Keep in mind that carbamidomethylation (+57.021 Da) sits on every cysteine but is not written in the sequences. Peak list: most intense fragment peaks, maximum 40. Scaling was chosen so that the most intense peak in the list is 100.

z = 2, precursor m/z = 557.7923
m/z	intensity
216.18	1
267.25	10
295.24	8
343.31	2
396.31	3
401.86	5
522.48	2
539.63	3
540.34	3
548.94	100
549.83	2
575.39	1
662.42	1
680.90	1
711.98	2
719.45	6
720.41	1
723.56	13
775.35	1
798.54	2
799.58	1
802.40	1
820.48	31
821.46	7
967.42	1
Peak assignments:
ion	m/z
y7	719.45
y8	820.48
b2	295.24
b3	396.31
b5	540.34
y8-H2O^2	401.86
a2	267.25
prec-H2O^2	548.94
y7+i	720.41
y8+i	821.46
Proposed peptides: {"FFTGSIDSLK": "99%"}
Mass error: -0.5 ppm | Explained intensity: 83% | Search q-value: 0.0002 | Order taken from the database: G4-S5, I6-K10

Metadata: Organism of origin: Magallana gigas. Gill mitochondria isolated; total proteins separated by 1D PAGE and in-gel trypsin digested (LTQ Orbitrap Classic), or phosphoproteins enriched with Pro-Q Diamond, short 1D PAGE cleanup, in-gel digestion, StageTips; C18 nanoLC, data-dependent CID MS/MS on LTQ Orbitrap Velos. Recorded for this sample: material: gill mitochondria; extract: phosphoprotein-enriched mitochondrial proteins. Peptides were produced with trypsin as the protease. The experiment used CID for fragmentation. Fragment tolerance: 0.5 m/z.